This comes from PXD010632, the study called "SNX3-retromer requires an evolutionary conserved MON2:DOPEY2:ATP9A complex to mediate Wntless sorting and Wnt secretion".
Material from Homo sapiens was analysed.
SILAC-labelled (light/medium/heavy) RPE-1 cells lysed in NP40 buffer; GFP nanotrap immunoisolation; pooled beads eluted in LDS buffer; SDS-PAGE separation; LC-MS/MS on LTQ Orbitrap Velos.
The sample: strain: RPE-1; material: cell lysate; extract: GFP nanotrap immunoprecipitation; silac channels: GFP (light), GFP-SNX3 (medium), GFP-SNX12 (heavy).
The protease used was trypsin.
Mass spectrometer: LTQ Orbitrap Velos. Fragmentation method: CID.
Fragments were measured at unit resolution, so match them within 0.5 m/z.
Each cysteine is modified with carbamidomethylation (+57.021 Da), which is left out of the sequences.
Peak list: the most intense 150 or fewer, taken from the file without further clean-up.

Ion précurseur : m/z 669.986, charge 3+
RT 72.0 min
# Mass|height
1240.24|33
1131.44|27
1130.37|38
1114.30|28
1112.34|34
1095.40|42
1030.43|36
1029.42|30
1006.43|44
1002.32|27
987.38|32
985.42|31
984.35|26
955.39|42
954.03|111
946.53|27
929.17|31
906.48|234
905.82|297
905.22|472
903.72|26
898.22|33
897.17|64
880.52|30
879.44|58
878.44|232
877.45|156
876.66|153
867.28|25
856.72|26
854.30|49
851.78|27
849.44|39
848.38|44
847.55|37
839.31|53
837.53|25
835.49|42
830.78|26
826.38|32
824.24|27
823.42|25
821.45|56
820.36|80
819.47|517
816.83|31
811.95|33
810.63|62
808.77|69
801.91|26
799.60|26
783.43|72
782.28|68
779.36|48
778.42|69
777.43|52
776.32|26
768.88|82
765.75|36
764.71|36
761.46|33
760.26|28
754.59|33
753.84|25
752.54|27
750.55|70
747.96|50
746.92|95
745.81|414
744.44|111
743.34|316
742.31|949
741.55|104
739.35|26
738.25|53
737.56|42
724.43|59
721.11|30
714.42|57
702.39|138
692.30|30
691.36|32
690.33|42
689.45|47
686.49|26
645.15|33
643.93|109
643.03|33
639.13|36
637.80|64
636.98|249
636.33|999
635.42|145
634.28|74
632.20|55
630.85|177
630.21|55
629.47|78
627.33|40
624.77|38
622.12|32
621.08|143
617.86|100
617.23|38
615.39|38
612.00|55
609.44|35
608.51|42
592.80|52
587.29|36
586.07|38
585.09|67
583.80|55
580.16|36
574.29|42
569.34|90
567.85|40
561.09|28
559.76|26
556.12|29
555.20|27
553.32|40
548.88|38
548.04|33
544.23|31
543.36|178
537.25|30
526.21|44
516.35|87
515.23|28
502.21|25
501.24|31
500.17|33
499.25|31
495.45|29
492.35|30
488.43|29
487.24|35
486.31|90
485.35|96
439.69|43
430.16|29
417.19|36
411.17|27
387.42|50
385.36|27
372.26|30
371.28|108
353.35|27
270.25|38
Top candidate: TPGDFSYAYQK[Label:13C(6)15N(2)]PEETTR[Label:13C(6)15N(4)] [0.99]
Chemical formula: C76[13C]12H128N16[15N]6O31
Theoretical neutral mass: 2006.9341 Da
Share of listed intensity explained: 42%
Bonds covered: 12 of 16
Protein match: Microtubule-associated protein 1B (MAP1B, P46821)
Residues: 1864-1880
Species: Homo sapiens
Measured neutral mass: 2006.936 Da
Assignments: y16+++ 636.33, y6 742.31, y13++ 819.47, y15++ 905.22, y12++ 745.81, y6 M+1 743.34, y7 878.44, y14++ 876.66, y10++ 621.08, y11++ 702.39, y16++ 954.03, b4 371.28, y4 516.35, y7 M+1 879.44, b8 839.31, y8 1006.43, b10 1130.37, b4 M+1 372.26, b10 M+1 1131.44, b9 1002.32